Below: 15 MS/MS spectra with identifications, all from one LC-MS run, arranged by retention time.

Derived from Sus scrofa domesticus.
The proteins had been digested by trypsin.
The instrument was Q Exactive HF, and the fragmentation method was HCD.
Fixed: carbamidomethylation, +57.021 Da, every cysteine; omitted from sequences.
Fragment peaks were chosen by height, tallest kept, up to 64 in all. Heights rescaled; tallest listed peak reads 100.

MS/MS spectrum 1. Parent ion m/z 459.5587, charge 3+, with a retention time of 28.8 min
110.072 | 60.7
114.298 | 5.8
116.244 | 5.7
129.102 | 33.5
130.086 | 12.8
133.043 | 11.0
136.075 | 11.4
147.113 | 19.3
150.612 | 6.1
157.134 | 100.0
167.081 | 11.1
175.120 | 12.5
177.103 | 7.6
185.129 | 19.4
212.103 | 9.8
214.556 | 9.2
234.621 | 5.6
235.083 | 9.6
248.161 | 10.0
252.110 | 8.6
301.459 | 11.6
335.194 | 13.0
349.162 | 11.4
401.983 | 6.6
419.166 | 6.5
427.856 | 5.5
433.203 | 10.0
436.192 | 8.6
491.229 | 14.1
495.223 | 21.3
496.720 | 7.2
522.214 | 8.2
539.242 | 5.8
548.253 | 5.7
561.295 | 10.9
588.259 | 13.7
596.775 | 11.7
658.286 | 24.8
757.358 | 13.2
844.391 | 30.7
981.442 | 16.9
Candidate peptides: {"ALPNHSVYCSTK": 0.99}
Modifications: only the fixed ones
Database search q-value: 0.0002
Peak identities: Imm-H (110.072) | y1-H2O (129.102) | y1-NH3 (130.086) | Imm-C(cam) (133.043) | Imm-Y (136.075) | y1 (147.113) | a2 (157.134) | b2 (185.129) | internal PN (212.103) | y2 (248.161) | internal NH (252.110) | y3 (335.194) | internal PNH (349.162) | internal PNHS (436.192) | y8++ (491.229) | y4 (495.223) | y9-H2O++ (539.242) | y9++ (548.253) | y10-NH3++ (588.259) | y10++ (596.775) | y5 (658.286) | y6 (757.358) | y7 (844.391) | y8 (981.442)

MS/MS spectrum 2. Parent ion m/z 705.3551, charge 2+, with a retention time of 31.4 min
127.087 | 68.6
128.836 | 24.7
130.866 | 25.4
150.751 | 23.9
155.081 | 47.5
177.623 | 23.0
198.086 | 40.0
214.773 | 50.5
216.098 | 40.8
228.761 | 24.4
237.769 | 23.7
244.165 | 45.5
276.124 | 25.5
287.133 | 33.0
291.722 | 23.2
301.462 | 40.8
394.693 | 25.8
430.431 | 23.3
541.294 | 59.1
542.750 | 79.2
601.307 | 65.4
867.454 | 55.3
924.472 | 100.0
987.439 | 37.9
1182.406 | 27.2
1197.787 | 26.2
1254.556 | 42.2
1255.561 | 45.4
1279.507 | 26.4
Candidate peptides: {"GSAAAQGPASAPAEPK": 0.90}
Modifications: none
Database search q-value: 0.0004
Peak identities: b3-H2O (198.086) | b3 (216.098) | y2 (244.165) | b4 (287.133) | y5 (541.294) | y9 (867.454) | y10 (924.472)

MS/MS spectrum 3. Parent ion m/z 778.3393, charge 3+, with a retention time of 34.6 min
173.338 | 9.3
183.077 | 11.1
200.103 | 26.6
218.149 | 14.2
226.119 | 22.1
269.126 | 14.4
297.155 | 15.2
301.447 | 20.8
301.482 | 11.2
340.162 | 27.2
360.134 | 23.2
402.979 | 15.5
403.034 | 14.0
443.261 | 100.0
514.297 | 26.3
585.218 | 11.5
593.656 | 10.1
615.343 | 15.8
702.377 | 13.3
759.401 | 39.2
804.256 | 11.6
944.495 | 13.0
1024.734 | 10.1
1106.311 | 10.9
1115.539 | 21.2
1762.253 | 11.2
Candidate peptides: {"AQCAPDSQSSGEGGGGQGSTAPQAK": 0.90}
Modifications: only the fixed ones
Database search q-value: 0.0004
Peak identities: b2-NH3 (183.077) | b2 (200.103) | y2 (218.149) | internal PQ (226.119) | internal APQ (297.155) | b3 (360.134) | y4 (443.261) | y5 (514.297) | y6 (615.343) | y7 (702.377) | y8 (759.401) | y13 (1115.539)

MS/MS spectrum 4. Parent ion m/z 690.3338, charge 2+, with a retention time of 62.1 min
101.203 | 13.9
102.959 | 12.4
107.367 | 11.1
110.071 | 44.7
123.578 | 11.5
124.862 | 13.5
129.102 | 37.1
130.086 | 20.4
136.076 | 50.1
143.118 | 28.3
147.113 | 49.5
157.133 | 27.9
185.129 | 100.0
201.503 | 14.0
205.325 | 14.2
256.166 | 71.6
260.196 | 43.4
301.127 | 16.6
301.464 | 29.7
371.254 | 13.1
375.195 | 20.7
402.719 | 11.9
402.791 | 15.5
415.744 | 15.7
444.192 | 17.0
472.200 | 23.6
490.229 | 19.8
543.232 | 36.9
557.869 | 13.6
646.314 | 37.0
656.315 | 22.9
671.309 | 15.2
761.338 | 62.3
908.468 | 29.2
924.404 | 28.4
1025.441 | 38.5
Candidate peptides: {"GNYHAIYADDLK": 0.90}
Modifications: none
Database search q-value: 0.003
Peak identities: Imm-H (110.071) | y1-H2O (129.102) | y1-NH3 (130.086) | Imm-Y (136.076) | y1 (147.113) | y2 (260.196) | b4 (472.200) | b5 (543.232) | b6 (656.315) | y8 (908.468)

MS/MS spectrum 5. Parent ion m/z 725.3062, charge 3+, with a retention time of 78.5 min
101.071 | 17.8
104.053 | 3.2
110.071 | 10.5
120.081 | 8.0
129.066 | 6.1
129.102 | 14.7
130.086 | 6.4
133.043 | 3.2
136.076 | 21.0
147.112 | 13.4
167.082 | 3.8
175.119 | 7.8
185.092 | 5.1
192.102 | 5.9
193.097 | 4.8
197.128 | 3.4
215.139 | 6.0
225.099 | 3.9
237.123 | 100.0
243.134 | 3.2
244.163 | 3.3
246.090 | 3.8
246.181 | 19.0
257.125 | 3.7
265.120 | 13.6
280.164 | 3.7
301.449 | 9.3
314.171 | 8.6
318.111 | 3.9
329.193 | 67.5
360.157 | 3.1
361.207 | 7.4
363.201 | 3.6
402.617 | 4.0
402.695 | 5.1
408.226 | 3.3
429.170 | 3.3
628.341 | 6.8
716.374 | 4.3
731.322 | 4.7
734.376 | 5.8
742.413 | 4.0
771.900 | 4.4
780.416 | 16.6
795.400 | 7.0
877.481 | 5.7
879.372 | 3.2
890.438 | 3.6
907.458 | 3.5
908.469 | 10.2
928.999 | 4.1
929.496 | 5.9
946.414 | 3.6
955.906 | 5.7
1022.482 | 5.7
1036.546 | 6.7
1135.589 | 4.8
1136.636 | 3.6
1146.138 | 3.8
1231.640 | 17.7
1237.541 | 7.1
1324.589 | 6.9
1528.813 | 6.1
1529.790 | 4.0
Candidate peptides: {"TYEGMMHSSCQQEMLDVK": 0.90}
Modifications: only the fixed ones
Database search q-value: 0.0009
Peak identities: Imm-Q (101.071) | Imm-M (104.053) | Imm-H (110.071) | y1-H2O (129.102) | y1-NH3 (130.086) | Imm-C(cam) (133.043) | Imm-Y (136.076) | y1 (147.112) | a2 (237.123) | y2 (246.181) | b2 (265.120) | internal EGM (318.111) | internal MLD (360.157) | y3 (361.207) | y6-H2O (716.374) | y12++ (731.322) | y6 (734.376) | y10 (1237.541) | y11 (1324.589)

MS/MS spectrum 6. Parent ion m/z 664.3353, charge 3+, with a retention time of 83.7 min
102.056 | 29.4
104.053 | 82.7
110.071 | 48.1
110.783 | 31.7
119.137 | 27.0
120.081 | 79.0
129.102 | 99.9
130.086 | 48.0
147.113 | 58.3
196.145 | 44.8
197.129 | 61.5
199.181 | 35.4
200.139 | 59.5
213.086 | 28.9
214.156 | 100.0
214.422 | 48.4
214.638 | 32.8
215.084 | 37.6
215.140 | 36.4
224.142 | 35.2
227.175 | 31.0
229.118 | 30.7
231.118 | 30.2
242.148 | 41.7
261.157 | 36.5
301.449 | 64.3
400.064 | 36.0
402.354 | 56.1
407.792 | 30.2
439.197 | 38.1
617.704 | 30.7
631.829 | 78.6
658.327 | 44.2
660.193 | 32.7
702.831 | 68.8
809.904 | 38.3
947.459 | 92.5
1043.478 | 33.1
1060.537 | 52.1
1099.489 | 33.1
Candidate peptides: {"QLMTLTNELSQARDENK": 0.90}
Modifications: none
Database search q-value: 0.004
Peak identities: Imm-E (102.056) | Imm-M (104.053) | y1-H2O (129.102) | y1-NH3 (130.086) | y1 (147.113) | a2 (214.156) | b2-H2O (224.142) | b2 (242.148) | y2 (261.157) | precursor-H2O+++ (658.327) | y12++ (702.831) | y14++ (809.904) | y8 (947.459) | y9 (1060.537)

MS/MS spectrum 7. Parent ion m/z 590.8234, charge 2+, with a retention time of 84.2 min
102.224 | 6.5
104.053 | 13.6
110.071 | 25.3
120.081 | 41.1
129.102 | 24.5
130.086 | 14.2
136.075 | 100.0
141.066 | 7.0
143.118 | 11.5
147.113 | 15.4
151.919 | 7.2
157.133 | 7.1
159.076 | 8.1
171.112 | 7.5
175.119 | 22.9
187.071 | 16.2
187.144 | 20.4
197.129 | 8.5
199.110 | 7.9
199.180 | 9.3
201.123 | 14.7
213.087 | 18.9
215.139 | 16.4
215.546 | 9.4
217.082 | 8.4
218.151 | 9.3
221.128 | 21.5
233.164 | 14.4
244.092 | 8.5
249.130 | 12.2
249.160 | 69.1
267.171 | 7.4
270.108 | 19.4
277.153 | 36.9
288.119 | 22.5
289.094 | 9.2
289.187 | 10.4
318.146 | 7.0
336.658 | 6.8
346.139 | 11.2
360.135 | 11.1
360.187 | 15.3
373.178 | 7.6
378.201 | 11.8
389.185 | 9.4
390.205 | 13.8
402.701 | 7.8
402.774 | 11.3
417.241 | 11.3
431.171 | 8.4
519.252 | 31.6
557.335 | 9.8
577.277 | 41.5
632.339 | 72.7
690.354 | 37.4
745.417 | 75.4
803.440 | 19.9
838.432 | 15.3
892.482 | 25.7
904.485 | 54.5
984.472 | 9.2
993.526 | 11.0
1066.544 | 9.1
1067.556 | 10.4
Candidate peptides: {"LYTLLCQAAK": 0.99}
Modifications: only the fixed ones
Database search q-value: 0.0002
Peak identities: y1-H2O (129.102) | y1-NH3 (130.086) | Imm-Y (136.075) | y1 (147.113) | y2-NH3 (201.123) | y2 (218.151) | a2 (249.160) | b2 (277.153) | y3 (289.187) | b3-H2O (360.187) | b3 (378.201) | y4 (417.241) | internal CQAA (431.171) | y5 (577.277) | y6 (690.354) | y7 (803.440) | y8 (904.485) | y9 (1067.556)
Probably co-isolated: ADTFLLENTR, 2+, precursor 590.30. Ions: y1 (175.119) | b2 (187.071) | b3 (288.119) | y3 (390.205) | y4 (519.252) | y6 (745.417) | y7 (892.482) | y8 (993.526)

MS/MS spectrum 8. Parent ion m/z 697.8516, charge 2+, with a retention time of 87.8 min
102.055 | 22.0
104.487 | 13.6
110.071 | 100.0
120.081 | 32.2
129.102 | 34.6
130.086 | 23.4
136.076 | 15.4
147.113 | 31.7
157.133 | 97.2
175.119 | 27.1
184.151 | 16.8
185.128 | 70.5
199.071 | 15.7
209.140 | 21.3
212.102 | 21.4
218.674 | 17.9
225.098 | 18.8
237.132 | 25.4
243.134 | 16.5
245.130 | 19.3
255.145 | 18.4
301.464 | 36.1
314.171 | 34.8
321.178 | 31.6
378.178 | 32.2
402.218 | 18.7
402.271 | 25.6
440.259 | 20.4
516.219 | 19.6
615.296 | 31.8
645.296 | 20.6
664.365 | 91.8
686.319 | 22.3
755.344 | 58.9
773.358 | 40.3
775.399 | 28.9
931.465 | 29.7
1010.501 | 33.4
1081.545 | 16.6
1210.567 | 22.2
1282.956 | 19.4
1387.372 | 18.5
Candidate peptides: {"ALEASMQPFVSSK": 0.99}
Modifications: none
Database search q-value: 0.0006
Peak identities: Imm-E (102.055) | Imm-F (120.081) | y1-H2O (129.102) | y1-NH3 (130.086) | y1 (147.113) | a2 (157.133) | b2 (185.128) | b3 (314.171) | y3 (321.178) | y6 (664.365) | y7-NH3 (775.399) | y9 (1010.501) | y10 (1081.545) | y11 (1210.567)

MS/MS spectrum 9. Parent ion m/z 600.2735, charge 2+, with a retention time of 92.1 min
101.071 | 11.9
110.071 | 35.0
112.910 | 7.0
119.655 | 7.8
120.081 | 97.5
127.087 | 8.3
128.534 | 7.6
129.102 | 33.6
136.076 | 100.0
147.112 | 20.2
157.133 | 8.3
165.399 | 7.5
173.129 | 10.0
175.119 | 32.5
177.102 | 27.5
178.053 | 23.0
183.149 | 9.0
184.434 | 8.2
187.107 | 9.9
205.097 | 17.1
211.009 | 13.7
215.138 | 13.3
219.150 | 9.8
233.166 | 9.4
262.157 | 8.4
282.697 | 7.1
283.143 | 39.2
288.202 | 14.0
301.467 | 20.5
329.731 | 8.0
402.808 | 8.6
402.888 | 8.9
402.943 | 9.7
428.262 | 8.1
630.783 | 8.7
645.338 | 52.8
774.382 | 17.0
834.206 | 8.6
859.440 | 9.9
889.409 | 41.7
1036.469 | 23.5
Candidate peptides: {"YFDEPMELR": 0.99}
Modifications: none
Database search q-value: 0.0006
Peak identities: Imm-F (120.081) | Imm-Y (136.076) | y1 (175.119) | a2 (283.143) | y2 (288.202) | y5 (645.338) | y6 (774.382) | y7 (889.409) | y8 (1036.469)

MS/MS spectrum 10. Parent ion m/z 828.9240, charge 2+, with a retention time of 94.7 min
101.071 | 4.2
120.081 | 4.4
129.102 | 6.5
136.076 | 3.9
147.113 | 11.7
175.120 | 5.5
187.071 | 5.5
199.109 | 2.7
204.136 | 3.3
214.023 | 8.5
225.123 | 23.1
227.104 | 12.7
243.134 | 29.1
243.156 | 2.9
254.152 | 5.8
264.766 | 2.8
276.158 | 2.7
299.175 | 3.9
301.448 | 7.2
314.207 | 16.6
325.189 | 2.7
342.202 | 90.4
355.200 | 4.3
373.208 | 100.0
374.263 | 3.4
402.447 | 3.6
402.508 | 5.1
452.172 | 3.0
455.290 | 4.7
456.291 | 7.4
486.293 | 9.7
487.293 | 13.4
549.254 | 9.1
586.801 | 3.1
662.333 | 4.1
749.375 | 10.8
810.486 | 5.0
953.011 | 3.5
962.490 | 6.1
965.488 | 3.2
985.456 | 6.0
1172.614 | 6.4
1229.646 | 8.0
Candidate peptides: {"EGIQGPLNVSISEEGK": 0.90}
Modifications: none
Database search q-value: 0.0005
Peak identities: Imm-Q (101.071) | y1-H2O (129.102) | y1 (147.113) | b2 (187.071) | y2 (204.136) | y5 (549.254) | y11++ (586.801) | y6 (662.333) | y7 (749.375) | y9 (962.490) | y11 (1172.614) | y12 (1229.646)

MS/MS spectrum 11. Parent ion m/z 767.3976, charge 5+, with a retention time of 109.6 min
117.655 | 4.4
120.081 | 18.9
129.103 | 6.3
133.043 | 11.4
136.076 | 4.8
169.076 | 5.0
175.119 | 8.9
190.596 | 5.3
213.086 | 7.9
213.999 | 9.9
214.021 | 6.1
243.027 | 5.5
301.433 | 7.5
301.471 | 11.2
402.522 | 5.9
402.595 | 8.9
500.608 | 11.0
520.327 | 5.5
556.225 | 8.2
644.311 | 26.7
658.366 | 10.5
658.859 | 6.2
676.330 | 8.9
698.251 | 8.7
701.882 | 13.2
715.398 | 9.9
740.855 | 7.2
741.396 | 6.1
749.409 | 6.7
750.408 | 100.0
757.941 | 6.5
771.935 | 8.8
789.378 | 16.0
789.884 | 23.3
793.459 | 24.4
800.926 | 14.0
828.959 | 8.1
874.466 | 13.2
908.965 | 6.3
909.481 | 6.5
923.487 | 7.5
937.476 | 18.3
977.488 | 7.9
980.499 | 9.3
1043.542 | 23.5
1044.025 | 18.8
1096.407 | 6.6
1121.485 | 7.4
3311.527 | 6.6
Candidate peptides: {"TPLRPLDPTRPQGINCGPDFTPSFANLGRPALSNR": 0.90}
Modifications: only the fixed ones
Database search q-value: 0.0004
Peak identities: Imm-F (120.081) | Imm-C(cam) (133.043) | y1 (175.119) | internal DP (213.086) | y14+++ (500.608) | y12++ (658.366) | y13++ (701.882) | b13++ (715.398) | y14-H2O++ (741.396) | y14++ (750.408) | b14++ (771.935) | b7 (793.459) | y15++ (800.926) | b15++ (828.959) | y16++ (874.466) | b16++ (908.965) | b17++ (937.476) | b18-NH3++ (977.488) | y18++ (980.499) | b19++ (1043.542)

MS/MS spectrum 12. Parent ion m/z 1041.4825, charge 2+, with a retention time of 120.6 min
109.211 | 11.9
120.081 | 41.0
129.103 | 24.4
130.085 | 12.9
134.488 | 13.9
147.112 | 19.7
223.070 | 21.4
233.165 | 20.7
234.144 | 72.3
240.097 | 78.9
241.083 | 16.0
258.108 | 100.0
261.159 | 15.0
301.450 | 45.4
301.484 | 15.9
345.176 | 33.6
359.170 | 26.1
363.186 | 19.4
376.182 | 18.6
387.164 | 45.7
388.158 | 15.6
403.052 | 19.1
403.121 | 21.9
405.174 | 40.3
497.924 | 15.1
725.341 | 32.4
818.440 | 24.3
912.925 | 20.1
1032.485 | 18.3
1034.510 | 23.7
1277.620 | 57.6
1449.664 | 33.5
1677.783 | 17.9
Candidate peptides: {"EQFLDGDGWTDRWIESK": 0.99}
Modifications: none
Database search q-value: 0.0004
Peak identities: Imm-F (120.081) | y1-H2O (129.103) | y1-NH3 (130.085) | y1 (147.112) | internal FL-CO (233.165) | y2 (234.144) | b2-H2O (240.097) | b2-NH3 (241.083) | b2 (258.108) | internal FL (261.159) | y3-H2O (345.176) | y3 (363.186) | internal FLD (376.182) | b3-H2O (387.164) | b3 (405.174) | y12++ (725.341) | y6 (818.440) | y15++ (912.925) | precursor-H2O++ (1032.485) | y8 (1034.510) | y10 (1277.620) | y12 (1449.664) | y14 (1677.783)

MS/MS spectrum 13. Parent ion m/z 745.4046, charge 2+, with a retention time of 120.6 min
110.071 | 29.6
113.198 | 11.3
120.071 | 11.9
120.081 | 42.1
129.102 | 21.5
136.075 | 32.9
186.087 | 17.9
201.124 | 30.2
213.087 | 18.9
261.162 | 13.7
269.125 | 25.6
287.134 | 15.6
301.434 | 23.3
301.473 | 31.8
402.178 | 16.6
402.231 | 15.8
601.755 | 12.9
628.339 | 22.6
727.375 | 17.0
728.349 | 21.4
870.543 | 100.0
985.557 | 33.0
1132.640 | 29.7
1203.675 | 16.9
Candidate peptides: {"ANTAFDPTTVLLAR": 0.90}
Modifications: none
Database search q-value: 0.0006
Peak identities: Imm-F (120.081) | b2 (186.087) | internal TV (201.124) | internal DP (213.087) | b3-H2O (269.125) | b3 (287.134) | y8 (870.543) | y9 (985.557) | y10 (1132.640) | y11 (1203.675)

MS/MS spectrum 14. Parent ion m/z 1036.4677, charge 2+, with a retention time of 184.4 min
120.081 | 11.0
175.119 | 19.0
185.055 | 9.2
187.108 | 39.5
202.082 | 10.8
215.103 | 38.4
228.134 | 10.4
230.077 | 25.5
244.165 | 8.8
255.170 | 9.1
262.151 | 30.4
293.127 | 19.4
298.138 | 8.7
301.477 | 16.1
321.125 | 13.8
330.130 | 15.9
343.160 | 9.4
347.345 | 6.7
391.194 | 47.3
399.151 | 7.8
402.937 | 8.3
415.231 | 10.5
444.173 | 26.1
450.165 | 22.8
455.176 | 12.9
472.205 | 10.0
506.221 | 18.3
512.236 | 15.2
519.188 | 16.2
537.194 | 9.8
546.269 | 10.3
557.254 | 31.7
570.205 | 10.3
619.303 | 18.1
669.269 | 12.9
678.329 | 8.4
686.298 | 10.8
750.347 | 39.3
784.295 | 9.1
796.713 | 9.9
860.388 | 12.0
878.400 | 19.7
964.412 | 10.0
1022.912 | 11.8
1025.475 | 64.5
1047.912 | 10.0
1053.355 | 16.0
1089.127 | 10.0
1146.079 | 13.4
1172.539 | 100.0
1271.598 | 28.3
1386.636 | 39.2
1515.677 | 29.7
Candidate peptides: {"DVDNLEDVFFQMLDESR": 0.99}
Modifications: none
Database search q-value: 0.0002
Peak identities: Imm-F (120.081) | y1 (175.119) | a2 (187.108) | internal DN-CO (202.082) | b2 (215.103) | internal NL (228.134) | internal DN (230.077) | y2 (262.151) | b3 (330.130) | internal DNL (343.160) | y3 (391.194) | b4 (444.173) | internal DNLE (472.205) | y4 (506.221) | b5 (557.254) | y5 (619.303) | b6-NH3 (669.269) | b6 (686.298) | y6 (750.347) | b7-NH3 (784.295) | y7-H2O (860.388) | y7 (878.400) | y8 (1025.475) | y9 (1172.539) | y10 (1271.598) | y11 (1386.636) | y12 (1515.677)

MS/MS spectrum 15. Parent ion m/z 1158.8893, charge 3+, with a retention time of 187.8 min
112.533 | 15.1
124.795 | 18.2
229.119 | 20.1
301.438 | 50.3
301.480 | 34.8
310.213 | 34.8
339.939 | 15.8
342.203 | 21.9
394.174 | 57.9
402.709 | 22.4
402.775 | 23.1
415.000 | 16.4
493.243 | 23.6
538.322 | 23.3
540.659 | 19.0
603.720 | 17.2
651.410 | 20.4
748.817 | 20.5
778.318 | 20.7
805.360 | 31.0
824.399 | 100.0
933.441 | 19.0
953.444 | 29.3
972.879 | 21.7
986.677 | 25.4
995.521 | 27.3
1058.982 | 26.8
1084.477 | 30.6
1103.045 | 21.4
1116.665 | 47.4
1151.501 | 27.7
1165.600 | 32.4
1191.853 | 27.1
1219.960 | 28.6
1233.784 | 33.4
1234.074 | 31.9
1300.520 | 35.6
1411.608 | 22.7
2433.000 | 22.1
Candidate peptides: {"QCDQFVTEYEPVLVEILVEVMEPSFVCSK": 0.90}
Modifications: only the fixed ones
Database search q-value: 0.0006
Peak identities: internal PVL (310.213) | internal LVE (342.203) | y3 (394.174) | y4 (493.243) | internal PVLVE (538.322) | internal PVLVEI (651.410) | b6 (778.318) | y7 (824.399) | y8 (953.444) | y9 (1084.477) | b10 (1300.520)